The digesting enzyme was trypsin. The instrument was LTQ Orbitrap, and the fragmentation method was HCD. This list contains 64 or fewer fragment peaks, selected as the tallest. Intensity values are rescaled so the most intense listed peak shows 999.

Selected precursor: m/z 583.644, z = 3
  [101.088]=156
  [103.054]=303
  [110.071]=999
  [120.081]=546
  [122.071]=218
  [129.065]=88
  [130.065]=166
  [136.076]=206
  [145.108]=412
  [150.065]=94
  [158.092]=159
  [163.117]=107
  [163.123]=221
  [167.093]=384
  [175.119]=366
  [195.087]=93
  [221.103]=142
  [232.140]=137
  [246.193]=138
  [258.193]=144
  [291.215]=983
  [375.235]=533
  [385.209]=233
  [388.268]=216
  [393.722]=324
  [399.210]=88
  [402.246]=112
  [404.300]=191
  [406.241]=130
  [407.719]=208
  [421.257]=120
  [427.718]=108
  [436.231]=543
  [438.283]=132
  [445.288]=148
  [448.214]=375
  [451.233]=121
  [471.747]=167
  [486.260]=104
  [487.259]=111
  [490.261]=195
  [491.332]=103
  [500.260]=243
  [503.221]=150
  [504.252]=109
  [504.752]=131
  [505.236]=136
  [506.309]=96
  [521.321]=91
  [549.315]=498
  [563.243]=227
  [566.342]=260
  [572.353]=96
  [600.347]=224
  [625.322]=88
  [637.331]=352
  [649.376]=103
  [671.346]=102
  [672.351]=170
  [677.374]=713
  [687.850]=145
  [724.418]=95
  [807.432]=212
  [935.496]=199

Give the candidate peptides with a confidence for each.
(itraq4)-LYQQHGAGLFDVTR [0.99]

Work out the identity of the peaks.
110.071 -> immonium H | 120.081 -> immonium F | 129.065 -> internal-GA | 136.076 -> immonium Y | 145.108 -> tag ion | 158.092 -> y1-NH3 | 167.093 -> internal-HG-CO | 175.119 -> y1 | 195.087 -> internal-HG | 258.193 -> b1 | 375.235 -> y3 | 399.210 -> b5-NH3++ | 407.719 -> b5++ | 421.257 -> b2 | 427.718 -> b6-NH3++ | 436.231 -> b6++ | 471.747 -> b7++ | 490.261 -> y4 | 500.260 -> b8++ | 521.321 -> a3 | 549.315 -> b3 | 637.331 -> y5 | 649.376 -> a4 | 677.374 -> b4 | 687.850 -> b11++ | 807.432 -> y7 | 935.496 -> y9